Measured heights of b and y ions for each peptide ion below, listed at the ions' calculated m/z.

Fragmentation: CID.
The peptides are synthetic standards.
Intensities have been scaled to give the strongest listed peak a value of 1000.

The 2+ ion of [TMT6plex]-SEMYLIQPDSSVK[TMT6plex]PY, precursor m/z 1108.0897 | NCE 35
'446.245','100' [b2]
'577.285','150' [b3]
'636.392','90' [y3]
'735.460','50' [y4]
'740.349','410' [b4]
'822.492','50' [y5]
'853.433','750' [b5]
'909.524','470' [y6]
'966.517','840' [b6]
'969.026','1000' [b13++]
'1017.553','30' [b14++]
'1024.551','40' [y7]
'1121.604','610' [y8]
'1249.663','280' [y9]
'1306.655','270' [b9]
'1362.747','210' [y10]
'1393.687','20' [b10]
'1475.831','110' [y11]
'1480.719','20' [b11]
'1579.787','60' [b12]
'1638.894','60' [y12]
'1769.935','30' [y13]

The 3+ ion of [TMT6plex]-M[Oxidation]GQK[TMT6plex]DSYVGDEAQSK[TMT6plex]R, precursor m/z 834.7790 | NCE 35
'409.756','143' [y5++]
'474.277','571' [y6++]
'734.883','1000' [y11++]
'947.547','143' [y6]
'971.026','286' [y13++]
'1034.570','143' [b5]
'1063.566','143' [y15++]

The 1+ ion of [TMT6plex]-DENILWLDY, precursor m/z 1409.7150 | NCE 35
'474.240','50' [b2]
'588.283','180' [b3]
'701.367','300' [b4]
'814.451','620' [b5]
'1000.530','650' [b6]
'1113.614','580' [b7]
'1228.641','1000' [b8]

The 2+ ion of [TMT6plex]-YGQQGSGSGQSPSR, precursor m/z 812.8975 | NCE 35
'359.204','160' [y3]
'393.234','360' [b1]
'446.236','210' [y4]
'450.255','300' [b2]
'460.215','20' [y10++]
'574.294','130' [y5]
'578.314','480' [b3]
'588.274','10' [y12++]
'631.316','220' [y6]
'706.372','600' [b4]
'718.348','210' [y7]
'763.394','440' [b5]
'775.369','290' [y8]
'850.426','320' [b6]
'862.401','180' [y9]
'907.447','160' [b7]
'919.423','590' [y10]
'994.479','220' [b8]
'1047.481','460' [y11]
'1051.501','110' [b9]
'1175.540','190' [y12]
'1179.559','590' [b10]
'1232.561','1000' [y13]
'1266.591','770' [b11]
'1363.644','30' [b12]
'1450.676','300' [b13]

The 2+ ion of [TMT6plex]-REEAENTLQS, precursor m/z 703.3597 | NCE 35
'234.108','20' [y2]
'347.193','20' [y3]
'386.271','20' [b1]
'422.722','50' [b5++]
'448.240','20' [y4]
'479.743','60' [b6++]
'515.314','40' [b2]
'530.267','210' [b7++]
'562.283','40' [y5]
'586.809','330' [b8++]
'644.357','120' [b3]
'650.838','1000' [b9++]
'691.326','70' [y6]
'715.394','20' [b4]
'762.363','20' [y7]
'844.436','120' [b5]
'958.479','20' [b6]
'1059.527','20' [b7]
'1172.611','110' [b8]

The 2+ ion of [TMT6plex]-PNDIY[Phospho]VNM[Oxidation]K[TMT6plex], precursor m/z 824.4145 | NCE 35
'376.276','80' [y1]
'441.266','90' [b2]
'523.311','40' [y2]
'556.293','1000' [b3]
'604.285','20' [y7++]
'637.354','80' [y3]
'669.377','170' [b4]
'736.422','50' [y4]
'912.407','60' [b5]
'979.452','90' [y5]
'1011.475','110' [b6]
'1092.536','580' [y6]
'1125.518','110' [b7]
'1207.563','60' [y7]
'1272.553','50' [b8]
'1321.606','30' [y8]

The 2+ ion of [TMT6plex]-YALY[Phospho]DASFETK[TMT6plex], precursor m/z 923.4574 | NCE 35
'376.276','350' [y1]
'393.234','430' [b1]
'420.737','10' [y5++]
'464.271','430' [b2]
'477.323','360' [y2]
'577.355','270' [b3]
'606.366','230' [y3]
'727.344','10' [y10++]
'753.434','230' [y4]
'820.384','220' [b4]
'840.466','280' [y5]
'911.504','810' [y6]
'935.411','1000' [b5]
'1006.448','230' [b6]
'1026.531','190' [y7]
'1093.480','50' [b7]
'1240.549','50' [b8]
'1269.560','230' [y8]
'1369.591','310' [b9]
'1382.644','330' [y9]
'1453.681','460' [y10]
'1470.639','70' [b10]

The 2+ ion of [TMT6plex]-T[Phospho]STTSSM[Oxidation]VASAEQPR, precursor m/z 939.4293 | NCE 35
'272.172','120' [y2]
'379.693','20' [y7++]
'400.230','600' [y3]
'411.184','600' [b1]
'429.227','60' [y8++]
'498.216','90' [b2]
'502.745','20' [y9++]
'529.273','190' [y4]
'546.261','30' [y10++]
'589.777','40' [y11++]
'599.264','70' [b3]
'600.310','270' [y5]
'687.342','670' [y6]
'690.825','90' [y13++]
'700.312','110' [b4]
'734.341','20' [y14++]
'758.379','720' [y7]
'787.344','60' [b5]
'857.448','720' [y8]
'874.376','170' [b6]
'1004.483','230' [y9]
'1021.411','70' [b7]
'1091.515','300' [y10]
'1120.479','310' [b8]
'1178.547','430' [y11]
'1191.517','270' [b9]
'1278.549','50' [b10]
'1279.595','350' [y12]
'1349.586','20' [b11]
'1380.642','300' [y13]
'1467.674','1000' [y14]
'1478.628','240' [b12]
'1606.687','320' [b13]
'1703.740','30' [b14]